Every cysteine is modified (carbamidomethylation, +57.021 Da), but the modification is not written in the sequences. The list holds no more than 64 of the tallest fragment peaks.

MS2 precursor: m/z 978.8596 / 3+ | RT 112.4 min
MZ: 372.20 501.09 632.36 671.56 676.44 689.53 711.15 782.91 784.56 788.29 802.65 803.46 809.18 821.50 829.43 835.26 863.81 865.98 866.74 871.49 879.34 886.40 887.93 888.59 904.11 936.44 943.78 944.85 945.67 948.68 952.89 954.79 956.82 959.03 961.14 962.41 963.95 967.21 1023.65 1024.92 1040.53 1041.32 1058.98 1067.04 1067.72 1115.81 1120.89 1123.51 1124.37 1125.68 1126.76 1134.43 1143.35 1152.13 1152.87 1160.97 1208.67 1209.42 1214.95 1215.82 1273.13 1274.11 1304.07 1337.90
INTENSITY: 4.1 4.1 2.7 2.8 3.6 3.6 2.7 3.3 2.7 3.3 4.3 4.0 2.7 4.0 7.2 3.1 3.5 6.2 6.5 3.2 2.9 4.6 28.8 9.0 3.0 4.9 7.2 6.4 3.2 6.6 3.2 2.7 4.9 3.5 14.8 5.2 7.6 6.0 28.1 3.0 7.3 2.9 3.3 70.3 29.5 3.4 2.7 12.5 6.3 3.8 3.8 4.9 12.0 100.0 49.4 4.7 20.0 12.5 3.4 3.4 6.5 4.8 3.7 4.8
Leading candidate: no confident match

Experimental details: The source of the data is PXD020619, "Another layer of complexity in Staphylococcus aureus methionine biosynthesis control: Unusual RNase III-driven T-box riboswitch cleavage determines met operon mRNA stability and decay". Material from Staphylococcus aureus subsp. aureus str. Newman was analysed. The proteins had been digested by trypsin. Dissociation method: CID. Fragment masses are of low resolution, good to about 0.5 m/z.